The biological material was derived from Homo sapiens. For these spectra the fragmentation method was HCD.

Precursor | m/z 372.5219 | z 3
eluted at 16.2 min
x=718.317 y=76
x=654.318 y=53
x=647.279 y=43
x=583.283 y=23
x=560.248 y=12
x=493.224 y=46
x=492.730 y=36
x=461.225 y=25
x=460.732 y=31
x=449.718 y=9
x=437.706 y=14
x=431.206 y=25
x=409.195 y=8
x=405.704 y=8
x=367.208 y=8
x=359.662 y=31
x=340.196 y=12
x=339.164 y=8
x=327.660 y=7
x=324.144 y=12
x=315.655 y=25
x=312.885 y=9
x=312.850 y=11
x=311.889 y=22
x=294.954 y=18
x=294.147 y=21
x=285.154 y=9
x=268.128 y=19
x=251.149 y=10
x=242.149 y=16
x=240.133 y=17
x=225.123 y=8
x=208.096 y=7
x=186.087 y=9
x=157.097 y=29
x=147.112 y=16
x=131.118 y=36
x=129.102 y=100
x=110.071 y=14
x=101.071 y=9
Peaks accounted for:
147.112  y1
294.147  y2
431.206  y3
560.248  y4
647.279  y5
324.144  y5²⁺
718.317  y6
359.662  y6²⁺
409.195  y7²⁺
437.706  y8²⁺
242.149  b2
129.102  y1-H2O
367.208  y3-CH4SO
583.283  y5-CH4SO
654.318  y6-CH4SO
327.660  y6-CH4SO²⁺
405.704  y8-CH4SO²⁺
492.730  y9-H2O²⁺
493.224  y9-NH3²⁺
225.123  b2-NH3
157.097  int GV
186.087  int QG
285.154  int QGV
101.071  Imm-Q
110.071  Imm-H
Peptide call: IQGVASEHM[+15.9949]K (high)
Elemental formula: C46H78N14O16S; Calculated mass: 1114.5441 Da; Mass error: -0.2 ppm; Share of listed intensity explained: 71%; Bond coverage: 8 of 9